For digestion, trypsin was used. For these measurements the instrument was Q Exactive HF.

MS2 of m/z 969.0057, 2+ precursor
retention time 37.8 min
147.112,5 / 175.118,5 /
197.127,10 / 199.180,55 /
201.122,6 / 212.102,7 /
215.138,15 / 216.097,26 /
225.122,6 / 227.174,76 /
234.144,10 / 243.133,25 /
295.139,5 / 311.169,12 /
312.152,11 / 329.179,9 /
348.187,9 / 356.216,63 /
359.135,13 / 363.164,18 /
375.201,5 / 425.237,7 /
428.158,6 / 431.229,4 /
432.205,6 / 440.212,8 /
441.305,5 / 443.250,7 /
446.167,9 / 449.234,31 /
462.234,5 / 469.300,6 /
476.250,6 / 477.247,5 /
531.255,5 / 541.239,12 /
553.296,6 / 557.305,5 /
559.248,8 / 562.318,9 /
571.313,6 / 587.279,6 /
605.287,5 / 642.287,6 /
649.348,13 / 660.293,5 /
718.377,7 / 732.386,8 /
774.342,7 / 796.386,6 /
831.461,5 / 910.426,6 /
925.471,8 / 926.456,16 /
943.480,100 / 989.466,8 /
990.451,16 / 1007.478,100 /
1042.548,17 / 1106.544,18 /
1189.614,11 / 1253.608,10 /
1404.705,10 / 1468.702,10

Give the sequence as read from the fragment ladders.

Neutral mass 1935.997 Da (precursor m/z 969.0057, 2+).

y ions: C-terminus first, starting mass water plus a proton (19.018):
y1 147.112: +128.094 = K
y2 234.144: +87.032 = S
y3 348.187: +114.043 = N
y4 449.234: +101.047 = T
y5 562.318: +113.084 = L/I
y6 649.348: +87.030 = S
y7 796.386: +147.038 = M(+15.99)
y8 910.426: +114.040 = N
y9 1007.478: +97.052 = P
y10 1106.544: +99.066 = V
y11 1253.608: +147.064 = F
y13 1468.702: +215.094 = possibly N + T, or Q + S
The gap from the last y ion to the whole peptide (MH+) is 468.30, which corresponds to a stretch that the mass alone does not identify

In the b series, reading runs from the N-terminus and begins at a proton (1.007):
b2 227.174: +226.167 = perhaps L/I + L/I
b3 356.216: +129.042 = E
b4 469.300: +113.084 = L/I
b ion 831.461: +362.161 = a stretch that the mass alone does not identify

What the steps support is [226.167]EL[215.094]FVPNM[+15.9949]SLTNSK; they leave the rest open. L stands for leucine or isoleucine, which have the same mass.

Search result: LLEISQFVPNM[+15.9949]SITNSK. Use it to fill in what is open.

- LL: calculated 226.168, observed 226.167
- SQ: calculated 215.091, observed 215.094
Whole peptide: calculated 1935.998 Da, measured 1935.997.

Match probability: 0.99
Fragment annotation: 147.112: y1, 197.127: int(VP), 199.180: a2, 201.122: int(IS), 212.102: int(PN), 215.138: int(IT), 216.097: int(SQ), 225.122: int(LE-18), 227.174: b2, 234.144: y2, 243.133: int(LE), 311.169: int(VPN), 329.179: int(ISQ), 348.187: y3, 356.216: b3, 359.135: int(PNM[+15.9949]), 363.164: int(SQF), 375.201: int(QFV), 432.205: y4-17, 441.305: a4, 443.250: int(LEIS), 446.167: int(PNM[+15.9949]S), 449.234: y4, 462.234: int(SQFV), 469.300: b4, 476.250: int(ISQF), 559.248: int(PNM[+15.9949]SI), 562.318: y5, 649.348: y6, 732.386: y7-64, 796.386: y7, 831.461: b7, 910.426: y8, 943.480: y9-64, 989.466: y9-18, 990.451: y9-17, 1007.478: y9, 1042.548: y10-64, 1106.544: y10, 1189.614: y11-64, 1253.608: y11, 1404.705: y13-64, 1468.702: y13